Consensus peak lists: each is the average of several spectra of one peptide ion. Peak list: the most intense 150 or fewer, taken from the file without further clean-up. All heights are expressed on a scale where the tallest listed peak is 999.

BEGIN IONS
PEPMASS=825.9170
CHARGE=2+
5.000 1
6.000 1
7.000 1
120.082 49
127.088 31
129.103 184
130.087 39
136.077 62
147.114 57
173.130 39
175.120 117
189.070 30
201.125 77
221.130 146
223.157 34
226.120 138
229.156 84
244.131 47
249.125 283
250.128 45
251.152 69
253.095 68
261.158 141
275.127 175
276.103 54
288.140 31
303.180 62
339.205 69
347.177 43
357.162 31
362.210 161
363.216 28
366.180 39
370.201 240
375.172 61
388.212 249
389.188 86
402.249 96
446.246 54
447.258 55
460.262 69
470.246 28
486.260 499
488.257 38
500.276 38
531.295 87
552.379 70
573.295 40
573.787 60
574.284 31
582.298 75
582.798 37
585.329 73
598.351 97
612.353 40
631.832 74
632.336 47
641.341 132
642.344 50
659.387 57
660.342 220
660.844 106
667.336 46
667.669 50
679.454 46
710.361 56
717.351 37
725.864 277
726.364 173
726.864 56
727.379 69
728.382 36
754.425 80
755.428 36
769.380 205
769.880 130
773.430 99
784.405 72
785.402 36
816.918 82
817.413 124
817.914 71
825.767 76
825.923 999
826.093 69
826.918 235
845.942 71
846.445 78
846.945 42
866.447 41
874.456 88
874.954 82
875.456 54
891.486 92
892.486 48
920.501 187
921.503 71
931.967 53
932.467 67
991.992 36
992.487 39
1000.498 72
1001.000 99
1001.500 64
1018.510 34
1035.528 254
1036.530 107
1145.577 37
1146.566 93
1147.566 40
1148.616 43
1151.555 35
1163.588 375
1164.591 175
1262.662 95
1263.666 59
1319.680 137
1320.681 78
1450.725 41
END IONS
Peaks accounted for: y1 +R 175.120 | y2 +Q 303.180 | y3 +V 402.249 | y4 +E 531.295 | y5 +K 659.387 | y6 +N 773.430 | y7 +F 920.501 | y8 +D 1035.528 | y9 +Q 1163.588 | y9^2 582.298 | y10 +V 1262.662 | y10^2 631.832 | y11 +G 1319.680 | y11^2 660.342 | y12 +M 1450.725 | y12^2 725.864 | y13^2 +S 769.380 | b2 +LS 201.125 | b4 +MG 389.188 | b5 +V 488.257 | y8-NH3 1018.510 | y9-H2O 1145.577 | y9-NH3 1146.566 | y9-H2O^2 573.295 | y9-NH3^2 573.787 | y12-NH3^2 717.351 | b5-H2O 470.246 | a2 173.130 | a5 460.262 | precursor-H2O^2 816.918 | precursor-NH3^2 817.413 | precursor^2 825.923 | int. MG 189.070 | int. SMG 276.103 | int. MGV 288.140 | int. SMGV 375.172 | F immonium 120.082 | y9-NH3^2 isotope 574.284 | y9^2 isotope 582.798 | y10^2 isotope 632.336 | y11^2 isotope 660.844 | y12^2 isotope 726.364 | y12^2 2nd isotope 726.864 | y13^2 isotope 769.880 | precursor-NH3^2 isotope 817.914 | y7 isotope 921.503 | y8 isotope 1036.530 | y9-NH3 isotope 1147.566 | y9 isotope 1164.591 | y10 isotope 1263.666 | y11 isotope 1320.681
Peptide matches:
1) LSMGVQDFNKEVQR 99%
Modifications: none
Molecular formula: C70H115N21O23S
Share of listed intensity explained: 51%
Protein: Oxygen-independent coproporphyrinogen III oxidase (hemN, P32131)
Species: Escherichia coli

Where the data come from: Origin (species): Escherichia coli. Dissociation method: HCD.